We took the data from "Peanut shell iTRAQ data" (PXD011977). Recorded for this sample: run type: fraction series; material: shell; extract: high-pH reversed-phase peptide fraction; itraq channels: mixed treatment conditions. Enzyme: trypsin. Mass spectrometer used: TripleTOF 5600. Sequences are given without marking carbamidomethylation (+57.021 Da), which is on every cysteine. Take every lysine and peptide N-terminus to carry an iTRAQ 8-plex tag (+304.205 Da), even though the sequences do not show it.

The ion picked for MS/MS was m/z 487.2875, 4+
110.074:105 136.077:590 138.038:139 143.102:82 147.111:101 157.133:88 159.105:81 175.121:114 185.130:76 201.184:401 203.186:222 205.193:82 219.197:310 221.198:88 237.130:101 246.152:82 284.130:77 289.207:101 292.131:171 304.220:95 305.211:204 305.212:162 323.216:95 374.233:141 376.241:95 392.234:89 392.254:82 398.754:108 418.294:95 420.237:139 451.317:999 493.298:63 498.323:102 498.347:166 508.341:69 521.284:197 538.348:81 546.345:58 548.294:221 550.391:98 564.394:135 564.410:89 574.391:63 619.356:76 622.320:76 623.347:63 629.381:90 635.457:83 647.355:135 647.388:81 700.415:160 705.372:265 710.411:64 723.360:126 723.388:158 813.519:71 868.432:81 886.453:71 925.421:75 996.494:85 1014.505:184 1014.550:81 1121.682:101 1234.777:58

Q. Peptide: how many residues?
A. 12 residues long.

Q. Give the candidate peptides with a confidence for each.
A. SETTYQIALAIK
Match confidence: near certain
Other possibilities: -

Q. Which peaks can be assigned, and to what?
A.
- 136.077: immonium Y
- 305.212: tag ion
- 451.317: y1
- 493.298: a2
- 521.284: b2
- 564.410: y2
- 705.372: b4-H2O
- 723.388: b4
- 868.432: b5-H2O
- 886.453: b5
- 996.494: b6-H2O
- 1014.505: b6

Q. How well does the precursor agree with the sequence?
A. Calculated m/z: 487.2909; error: -7.0 ppm.

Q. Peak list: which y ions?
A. y1 and y2.